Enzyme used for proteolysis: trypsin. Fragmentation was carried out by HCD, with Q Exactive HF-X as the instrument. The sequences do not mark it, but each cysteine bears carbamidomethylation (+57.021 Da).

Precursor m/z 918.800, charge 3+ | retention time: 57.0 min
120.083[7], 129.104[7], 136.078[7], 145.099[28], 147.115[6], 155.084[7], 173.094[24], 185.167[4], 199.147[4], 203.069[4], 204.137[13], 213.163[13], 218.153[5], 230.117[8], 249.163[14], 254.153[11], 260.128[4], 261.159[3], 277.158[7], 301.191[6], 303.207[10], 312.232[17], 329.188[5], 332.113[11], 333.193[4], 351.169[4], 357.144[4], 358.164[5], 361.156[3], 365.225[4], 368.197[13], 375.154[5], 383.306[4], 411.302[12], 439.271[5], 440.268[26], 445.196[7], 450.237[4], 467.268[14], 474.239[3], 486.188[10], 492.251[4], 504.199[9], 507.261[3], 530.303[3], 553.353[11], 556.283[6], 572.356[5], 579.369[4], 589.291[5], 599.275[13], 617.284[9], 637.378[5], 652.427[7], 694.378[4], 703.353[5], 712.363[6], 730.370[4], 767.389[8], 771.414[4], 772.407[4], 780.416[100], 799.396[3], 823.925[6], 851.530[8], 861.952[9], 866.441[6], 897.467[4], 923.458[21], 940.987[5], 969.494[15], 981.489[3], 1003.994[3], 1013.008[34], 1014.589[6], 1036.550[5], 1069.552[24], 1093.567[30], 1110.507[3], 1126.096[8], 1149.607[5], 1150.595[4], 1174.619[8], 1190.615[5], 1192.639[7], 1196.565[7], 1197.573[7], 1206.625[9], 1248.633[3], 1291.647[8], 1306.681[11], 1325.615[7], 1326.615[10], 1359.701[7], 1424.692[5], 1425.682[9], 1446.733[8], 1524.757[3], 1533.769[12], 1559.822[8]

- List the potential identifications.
  TASDELLSGSFLSSGQCYAQVIHVGK
Probability: 0.99

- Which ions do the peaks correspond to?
  147.115: y1 | 204.137: y2 | 303.207: y3 | 440.268: y4 | 553.353: y5 | 652.427: y6 | 1014.589: y9 | 1174.619: y10 | 1359.701: y12 | 1446.733: y13 | 1533.769: y14 | 767.389: y14^2 | 823.925: y15^2 | 897.467: y16^2 | 940.987: y17^2 | 969.494: y18^2 | 1013.008: y19^2 | 1069.552: y20^2 | 1126.096: y21^2 | 1190.615: y22^2 | 1291.647: y24^2 | 173.094: b2 | 260.128: b3 | 375.154: b4 | 504.199: b5 | 617.284: b6 | 730.370: b7 | 129.104: y1-H2O | 155.084: b2-H2O | 357.144: b4-H2O | 486.188: b5-H2O | 599.275: b6-H2O | 712.363: b7-H2O | 799.396: b8-H2O | 145.099: a2 | 589.291: a6 | 185.167: internal VI-CO | 203.069: internal SD | 213.163: internal VI | 332.113: internal SDE | 358.164: internal DEL | 445.196: internal SDEL | 120.083: imm F | 136.078: imm Y
Another precursor seems to contribute: IYPGVNVGIGGDDTLFAK (2+, m/z 918.49): 218.153: y2 | 277.158: b2 | 365.225: y3 | 530.303: b5 | 866.441: y8 | 923.458: y9 | 1036.550: y10 | 1093.567: y11 | 1192.639: y12 | 1306.681: y13 | 1559.822: y16